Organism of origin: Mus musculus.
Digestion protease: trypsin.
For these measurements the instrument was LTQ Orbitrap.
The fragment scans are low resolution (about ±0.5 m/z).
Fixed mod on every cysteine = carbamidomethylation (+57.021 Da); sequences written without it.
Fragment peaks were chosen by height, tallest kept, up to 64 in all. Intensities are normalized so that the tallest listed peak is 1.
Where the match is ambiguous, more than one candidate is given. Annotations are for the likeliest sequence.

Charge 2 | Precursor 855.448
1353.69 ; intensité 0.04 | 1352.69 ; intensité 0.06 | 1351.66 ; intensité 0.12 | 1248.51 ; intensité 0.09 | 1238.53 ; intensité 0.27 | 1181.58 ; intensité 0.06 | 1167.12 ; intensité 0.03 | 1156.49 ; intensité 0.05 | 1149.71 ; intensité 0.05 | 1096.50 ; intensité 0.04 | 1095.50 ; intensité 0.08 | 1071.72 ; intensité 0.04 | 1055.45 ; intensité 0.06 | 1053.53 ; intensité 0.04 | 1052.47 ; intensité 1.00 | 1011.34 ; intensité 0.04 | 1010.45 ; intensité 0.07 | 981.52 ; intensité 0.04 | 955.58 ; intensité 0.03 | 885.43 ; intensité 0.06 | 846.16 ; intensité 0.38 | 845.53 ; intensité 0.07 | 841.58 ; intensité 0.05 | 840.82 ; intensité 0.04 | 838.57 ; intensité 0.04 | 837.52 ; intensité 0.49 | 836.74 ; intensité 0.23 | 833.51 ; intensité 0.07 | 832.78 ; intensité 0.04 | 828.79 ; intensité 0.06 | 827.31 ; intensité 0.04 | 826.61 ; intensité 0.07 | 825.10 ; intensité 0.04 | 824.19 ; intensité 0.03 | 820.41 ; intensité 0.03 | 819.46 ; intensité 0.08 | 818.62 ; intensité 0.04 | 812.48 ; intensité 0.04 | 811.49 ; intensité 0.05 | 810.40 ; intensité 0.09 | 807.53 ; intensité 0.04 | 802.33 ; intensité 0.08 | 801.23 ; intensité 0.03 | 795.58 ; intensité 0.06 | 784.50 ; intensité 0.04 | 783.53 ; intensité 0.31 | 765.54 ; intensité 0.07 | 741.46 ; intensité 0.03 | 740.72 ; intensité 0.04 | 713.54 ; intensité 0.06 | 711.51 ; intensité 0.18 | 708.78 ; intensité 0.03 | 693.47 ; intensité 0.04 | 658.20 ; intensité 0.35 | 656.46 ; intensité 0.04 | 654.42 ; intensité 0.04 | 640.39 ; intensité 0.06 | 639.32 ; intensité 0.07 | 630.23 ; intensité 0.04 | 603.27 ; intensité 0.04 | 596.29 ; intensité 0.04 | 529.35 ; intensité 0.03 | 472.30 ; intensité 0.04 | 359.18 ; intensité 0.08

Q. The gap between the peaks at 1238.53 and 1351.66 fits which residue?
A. They sit 113.13 apart, and that matches leucine or isoleucine (L/I) (residue mass 113.08).

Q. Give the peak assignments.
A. 955.58 is y(8), 1052.47 is y(9) +P, 1181.58 is y(10) +E, 1238.53 is y(11) +G, 1351.66 is y(12) +L, 359.18 is b(3) +CVV, 472.30 is b(4) +L, 658.20 is b(6) +GE, 1248.51 is b(12), 630.23 is a(6), 846.16 is precursor-18^2, 1053.53 is y(9)+i, 1352.69 is y(12)+i

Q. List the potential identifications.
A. CVVLGEPPPTVVWEK
Match confidence: high, 99%

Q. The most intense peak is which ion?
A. The peak at m/z 1052.47 is assigned to y(9), which represents the last 9 residues (PPPTVVWEK), charge 1+.